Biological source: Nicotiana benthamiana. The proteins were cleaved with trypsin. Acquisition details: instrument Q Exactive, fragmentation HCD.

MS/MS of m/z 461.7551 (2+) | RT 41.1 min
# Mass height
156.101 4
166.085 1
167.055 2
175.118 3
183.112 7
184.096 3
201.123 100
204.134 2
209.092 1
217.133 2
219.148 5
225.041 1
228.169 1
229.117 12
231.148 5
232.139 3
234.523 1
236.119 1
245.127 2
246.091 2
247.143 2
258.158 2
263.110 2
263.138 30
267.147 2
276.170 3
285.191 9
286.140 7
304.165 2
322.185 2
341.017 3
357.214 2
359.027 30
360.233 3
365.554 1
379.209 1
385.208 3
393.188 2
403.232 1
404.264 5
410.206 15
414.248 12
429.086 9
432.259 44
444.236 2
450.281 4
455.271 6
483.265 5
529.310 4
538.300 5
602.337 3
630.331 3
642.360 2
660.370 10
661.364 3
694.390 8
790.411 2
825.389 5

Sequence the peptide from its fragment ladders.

The precursor m/z of 461.7551 at charge 2+ translates to a neutral mass of 921.496 Da.

The y-ion series, read from the C-terminus, with a start of 19.018 (water plus a proton):
y1 166.085: +147.067 = F
y2 263.138: +97.053 = P
y3 410.206: +147.068 = F
y4 538.300: +128.094 = K
y? 694.390: +156.090 = a mass that would fit R, or G + V
Delta mass, final y ion to intact peptide (MH+): 228.11 = a mass that would fit D + L/I, or E + V, or M + P

b series (read from the N-terminus; start 1.007, a proton):
b2 229.117: +228.110 = a mass that would fit D + L/I, or E + V, or M + P
b3 286.140: +57.023 = G
b4 385.208: +99.068 = V
b6 660.370: +275.162 = a mass that would fit F + K
Whole peptide (MH+, less water) minus the last b ion: 244.12 = a mass that would fit F + P, or L/I + M

These steps get as far as [228.110 Da]GVKFPF, leaving the gaps open.

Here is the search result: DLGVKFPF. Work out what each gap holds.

DL weighs 228.111, for the gap of 228.110.
Peptide mass: 921.496 Da (calculated).

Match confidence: 99%
Interpreted peaks:
166.085  y1 +F
263.138  y2 +P
410.206  y3 +F
538.300  y4 +K
694.390  y6 +GV
229.117  b2 +DL
286.140  b3 +G
385.208  b4 +V
660.370  b6 +KF
245.127  y2-H2O
642.360  b6-H2O
201.123  a2
357.214  a4
228.169  internal-VK
276.170  internal-KF
285.191  internal-GVK
432.259  internal-GVKF